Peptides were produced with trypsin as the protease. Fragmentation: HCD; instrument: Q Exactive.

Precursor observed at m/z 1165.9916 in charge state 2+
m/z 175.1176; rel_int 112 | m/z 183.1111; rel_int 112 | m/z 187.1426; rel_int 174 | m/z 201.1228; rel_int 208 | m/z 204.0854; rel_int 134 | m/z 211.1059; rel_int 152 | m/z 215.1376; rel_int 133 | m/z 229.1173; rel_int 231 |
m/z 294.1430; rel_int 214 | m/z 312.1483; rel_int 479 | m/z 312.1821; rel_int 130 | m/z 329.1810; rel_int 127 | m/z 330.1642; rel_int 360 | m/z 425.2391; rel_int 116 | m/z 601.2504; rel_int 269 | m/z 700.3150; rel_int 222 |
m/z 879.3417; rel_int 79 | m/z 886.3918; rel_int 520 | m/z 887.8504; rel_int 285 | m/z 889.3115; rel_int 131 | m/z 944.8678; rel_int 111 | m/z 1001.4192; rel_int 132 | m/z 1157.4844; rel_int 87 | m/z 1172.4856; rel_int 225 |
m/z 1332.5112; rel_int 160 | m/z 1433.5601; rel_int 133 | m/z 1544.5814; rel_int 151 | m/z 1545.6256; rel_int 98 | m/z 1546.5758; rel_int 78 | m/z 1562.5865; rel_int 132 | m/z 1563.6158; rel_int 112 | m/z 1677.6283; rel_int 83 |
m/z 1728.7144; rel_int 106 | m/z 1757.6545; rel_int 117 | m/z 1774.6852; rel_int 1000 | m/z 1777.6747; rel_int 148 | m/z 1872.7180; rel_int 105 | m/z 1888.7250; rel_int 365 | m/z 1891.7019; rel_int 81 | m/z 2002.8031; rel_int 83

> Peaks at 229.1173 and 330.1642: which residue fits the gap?
For a gap of 101.0469, the match is threonine (T), with residue mass 101.0477.

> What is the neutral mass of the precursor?
Result 2329.969 Da; calc: (m/z − 1.00728) × 2.

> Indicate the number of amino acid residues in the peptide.
It contains 19 residues.

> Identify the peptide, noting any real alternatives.
EVTINPDT(+27.99)TC(+57.02)GNDWVC(+57.02)EHR 0.85; else something unlisted 0.15

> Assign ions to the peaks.
175.1176 -> y1 | 601.2504 -> y4 | 700.3150 -> y5 | 886.3918 -> y6 | 1001.4192 -> y7 | 1172.4856 -> y9 | 1332.5112 -> y10 | 1433.5601 -> y11 | 1562.5865 -> y12 | 1677.6283 -> y13 | 1774.6852 -> y14 | 887.8504 -> y14++ | 1888.7250 -> y15 | 944.8678 -> y15++ | 229.1173 -> b2 | 330.1642 -> b3 | 1544.5814 -> y12-H2O | 1757.6545 -> y14-NH3 | 211.1059 -> b2-H2O | 425.2391 -> b4-H2O | 201.1228 -> a2 | 1157.4844 -> precursor-NH3++ | 187.1426 -> int TI-CO | 215.1376 -> int TI | 329.1810 -> int TIN

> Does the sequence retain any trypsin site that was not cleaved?
Missed cleavages: none.

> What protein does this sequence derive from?
Pancreatic alpha-amylase (AMY2A, P04746), residues 384 to 402 (shared; other genes: 2).